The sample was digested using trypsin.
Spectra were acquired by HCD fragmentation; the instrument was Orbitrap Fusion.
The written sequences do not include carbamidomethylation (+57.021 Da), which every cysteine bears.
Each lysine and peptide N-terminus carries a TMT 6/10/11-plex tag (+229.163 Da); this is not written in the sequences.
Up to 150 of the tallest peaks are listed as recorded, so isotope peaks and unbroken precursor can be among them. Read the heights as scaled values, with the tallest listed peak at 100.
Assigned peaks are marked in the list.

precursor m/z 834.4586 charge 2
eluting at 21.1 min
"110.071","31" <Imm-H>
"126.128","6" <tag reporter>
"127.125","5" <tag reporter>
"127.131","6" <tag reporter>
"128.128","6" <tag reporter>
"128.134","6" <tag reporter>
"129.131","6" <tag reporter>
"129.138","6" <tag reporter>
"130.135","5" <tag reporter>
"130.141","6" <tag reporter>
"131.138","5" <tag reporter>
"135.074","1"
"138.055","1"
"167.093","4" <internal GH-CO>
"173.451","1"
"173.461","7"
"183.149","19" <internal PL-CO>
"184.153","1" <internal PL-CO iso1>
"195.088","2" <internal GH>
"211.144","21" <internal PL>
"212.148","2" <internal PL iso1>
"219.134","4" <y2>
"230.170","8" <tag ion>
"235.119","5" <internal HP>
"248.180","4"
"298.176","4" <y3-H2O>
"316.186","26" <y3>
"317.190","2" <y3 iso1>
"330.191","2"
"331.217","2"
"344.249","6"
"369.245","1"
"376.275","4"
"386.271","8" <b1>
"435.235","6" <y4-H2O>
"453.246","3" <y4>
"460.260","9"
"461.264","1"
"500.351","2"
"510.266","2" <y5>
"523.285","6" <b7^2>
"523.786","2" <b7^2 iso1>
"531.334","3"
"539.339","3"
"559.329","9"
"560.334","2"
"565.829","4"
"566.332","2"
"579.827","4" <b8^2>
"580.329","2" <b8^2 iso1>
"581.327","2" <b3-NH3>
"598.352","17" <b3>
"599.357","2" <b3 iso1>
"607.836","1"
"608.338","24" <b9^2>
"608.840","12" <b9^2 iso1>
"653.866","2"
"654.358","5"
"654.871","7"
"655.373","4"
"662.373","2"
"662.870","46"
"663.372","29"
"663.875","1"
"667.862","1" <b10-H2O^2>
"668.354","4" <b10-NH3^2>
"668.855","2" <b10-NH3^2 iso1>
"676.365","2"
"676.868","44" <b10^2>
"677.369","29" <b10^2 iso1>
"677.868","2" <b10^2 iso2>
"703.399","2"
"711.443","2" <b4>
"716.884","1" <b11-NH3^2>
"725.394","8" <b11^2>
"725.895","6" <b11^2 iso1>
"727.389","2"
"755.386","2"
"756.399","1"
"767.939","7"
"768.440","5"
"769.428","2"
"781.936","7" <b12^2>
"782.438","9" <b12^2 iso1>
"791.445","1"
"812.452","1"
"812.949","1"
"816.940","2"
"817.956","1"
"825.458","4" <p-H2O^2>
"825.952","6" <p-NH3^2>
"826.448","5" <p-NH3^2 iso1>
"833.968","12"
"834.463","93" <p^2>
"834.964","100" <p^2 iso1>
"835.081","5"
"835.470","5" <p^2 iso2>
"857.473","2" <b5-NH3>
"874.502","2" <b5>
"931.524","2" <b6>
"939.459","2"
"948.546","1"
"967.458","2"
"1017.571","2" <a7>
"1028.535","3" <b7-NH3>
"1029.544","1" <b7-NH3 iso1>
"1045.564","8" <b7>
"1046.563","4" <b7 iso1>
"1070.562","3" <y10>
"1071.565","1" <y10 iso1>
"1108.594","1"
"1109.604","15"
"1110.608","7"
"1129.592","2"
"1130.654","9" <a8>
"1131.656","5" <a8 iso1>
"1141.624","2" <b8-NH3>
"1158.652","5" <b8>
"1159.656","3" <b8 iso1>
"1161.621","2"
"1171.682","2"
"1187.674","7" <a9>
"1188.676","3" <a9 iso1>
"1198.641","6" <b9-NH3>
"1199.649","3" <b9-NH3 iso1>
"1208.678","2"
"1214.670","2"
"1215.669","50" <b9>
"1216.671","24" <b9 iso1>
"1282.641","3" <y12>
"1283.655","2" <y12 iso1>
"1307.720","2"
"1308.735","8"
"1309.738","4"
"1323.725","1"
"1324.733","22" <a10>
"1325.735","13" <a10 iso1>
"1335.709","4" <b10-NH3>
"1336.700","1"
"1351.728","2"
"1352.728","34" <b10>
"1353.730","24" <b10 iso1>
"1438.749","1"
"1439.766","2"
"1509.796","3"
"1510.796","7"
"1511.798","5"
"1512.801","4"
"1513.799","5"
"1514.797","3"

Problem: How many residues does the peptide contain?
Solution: 13 amino acid residues.

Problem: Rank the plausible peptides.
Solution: RPDLYGNLGHPLS
ID confidence: near certain
Also possible: -
Probably co-isolated: TEVPGSVTEYK (2+), giving y1 376.275, b2 460.260, y2 539.339, b3 559.329, y4 769.428, y8 1109.604, b9 1129.592, y9 1208.678